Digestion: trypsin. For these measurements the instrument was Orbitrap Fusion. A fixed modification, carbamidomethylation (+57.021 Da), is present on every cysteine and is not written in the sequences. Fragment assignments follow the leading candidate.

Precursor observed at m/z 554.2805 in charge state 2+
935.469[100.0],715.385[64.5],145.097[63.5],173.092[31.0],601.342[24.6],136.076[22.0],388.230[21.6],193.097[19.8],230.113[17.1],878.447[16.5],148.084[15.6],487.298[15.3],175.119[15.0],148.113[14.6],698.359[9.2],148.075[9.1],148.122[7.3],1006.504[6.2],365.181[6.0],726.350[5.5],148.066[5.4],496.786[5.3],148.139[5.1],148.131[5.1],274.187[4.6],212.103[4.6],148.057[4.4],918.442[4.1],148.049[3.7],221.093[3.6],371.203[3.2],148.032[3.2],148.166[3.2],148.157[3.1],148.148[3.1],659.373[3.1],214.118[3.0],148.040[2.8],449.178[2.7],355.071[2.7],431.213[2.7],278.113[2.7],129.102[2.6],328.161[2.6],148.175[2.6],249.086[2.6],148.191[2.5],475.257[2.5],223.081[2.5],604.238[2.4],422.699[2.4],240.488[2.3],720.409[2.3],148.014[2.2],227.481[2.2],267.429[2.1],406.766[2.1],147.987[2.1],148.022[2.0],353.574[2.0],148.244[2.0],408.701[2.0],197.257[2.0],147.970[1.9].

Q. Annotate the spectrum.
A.
* 175.119 = y1 +R
* 274.187 = y2 +V
* 388.230 = y3 +N
* 487.298 = y4 +V
* 601.342 = y5 +N
* 715.385 = y6 +N
* 878.447 = y7 +Y
* 935.469 = y8 +G
* 1006.504 = y9 +A
* 173.092 = b2 +TA
* 230.113 = b3 +G
* 371.203 = y3-NH3
* 698.359 = y6-NH3
* 431.213 = y7-NH3++
* 918.442 = y8-NH3
* 212.103 = b3-H2O
* 604.238 = b6-NH3
* 145.097 = a2
* 193.097 = internal-GY-CO
* 214.118 = internal-NV
* 221.093 = internal-GY
* 278.113 = internal-YN
* 328.161 = internal-NNV
* 449.178 = internal-GYNN
* 136.076 = Y immonium

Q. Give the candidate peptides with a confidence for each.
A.
1. TAGYNNVNVR | confident, 99%

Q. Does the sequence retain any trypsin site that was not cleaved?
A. Zero missed sites.

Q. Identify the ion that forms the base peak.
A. Identity of m/z 935.469: y8 - the last 8 residues (GYNNVNVR), charge 1+.

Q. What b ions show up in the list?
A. b2 and b3.